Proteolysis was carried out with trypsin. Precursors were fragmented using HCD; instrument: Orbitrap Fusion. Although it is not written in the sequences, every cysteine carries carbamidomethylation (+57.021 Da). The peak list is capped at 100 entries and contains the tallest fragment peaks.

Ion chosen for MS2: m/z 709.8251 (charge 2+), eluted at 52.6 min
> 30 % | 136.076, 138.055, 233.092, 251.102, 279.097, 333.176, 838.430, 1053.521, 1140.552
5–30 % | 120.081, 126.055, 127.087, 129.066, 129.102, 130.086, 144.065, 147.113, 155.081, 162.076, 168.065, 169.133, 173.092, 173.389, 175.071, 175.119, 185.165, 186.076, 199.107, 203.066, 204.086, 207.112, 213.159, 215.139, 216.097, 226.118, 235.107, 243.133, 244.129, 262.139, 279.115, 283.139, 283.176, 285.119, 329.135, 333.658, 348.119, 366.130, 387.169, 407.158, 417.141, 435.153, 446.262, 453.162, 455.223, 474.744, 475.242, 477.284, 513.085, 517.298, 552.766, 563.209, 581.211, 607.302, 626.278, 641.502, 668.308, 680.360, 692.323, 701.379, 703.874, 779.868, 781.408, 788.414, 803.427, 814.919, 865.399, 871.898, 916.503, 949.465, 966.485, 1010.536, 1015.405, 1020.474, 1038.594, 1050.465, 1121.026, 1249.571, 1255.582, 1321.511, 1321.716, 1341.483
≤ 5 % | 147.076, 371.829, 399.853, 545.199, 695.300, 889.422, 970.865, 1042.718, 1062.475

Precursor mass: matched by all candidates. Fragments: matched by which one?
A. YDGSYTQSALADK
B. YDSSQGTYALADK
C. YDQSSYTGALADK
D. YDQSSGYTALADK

Choose B, YDSSQGTYALADK.

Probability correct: 99%
Explained peaks:
147.113,y1
262.139,y2
333.176,y3
446.262,y4
517.298,y5
680.360,y6
781.408,y7
838.430,y8
966.485,y9
1053.521,y10
1140.552,y11
1255.582,y12
279.097,b2
366.130,b3
453.162,b4
129.102,y1-H2O
130.086,y1-NH3
244.129,y2-H2O
949.465,y9-NH3
474.744,y9-H2O++
348.119,b3-H2O
435.153,b4-H2O
563.209,b5-H2O
251.102,a2
147.076,int SS-CO
175.071,int SS
203.066,int DS
207.112,int YA-CO
216.097,int SQ
235.107,int YA
136.076,imm. Y